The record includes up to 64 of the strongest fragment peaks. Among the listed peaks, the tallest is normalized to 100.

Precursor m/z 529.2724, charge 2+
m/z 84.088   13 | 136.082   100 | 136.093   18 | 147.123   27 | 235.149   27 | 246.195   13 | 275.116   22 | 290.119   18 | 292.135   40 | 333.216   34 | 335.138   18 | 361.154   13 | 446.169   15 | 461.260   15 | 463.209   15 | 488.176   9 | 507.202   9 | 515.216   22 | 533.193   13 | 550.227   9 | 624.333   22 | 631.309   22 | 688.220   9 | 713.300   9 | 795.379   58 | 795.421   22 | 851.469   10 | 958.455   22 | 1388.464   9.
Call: VYGNYQSVK
Assignment confidence: 90%
Theoretical neutral mass: 1056.5240 Da | Mass error: +5.9 ppm | Matched intensity: 12% | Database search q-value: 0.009 | Precursor neutral mass: 1056.530 Da | Stretches of unproven order: Y2-N4, Y5-Q6, S7-K9
Fragment annotation:
333.216 y3
624.333 y5
958.455 y8

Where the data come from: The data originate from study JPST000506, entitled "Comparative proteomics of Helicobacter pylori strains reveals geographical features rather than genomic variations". The sample: organism: Helicobacter pylori. Proteins were proteolysed with trypsin.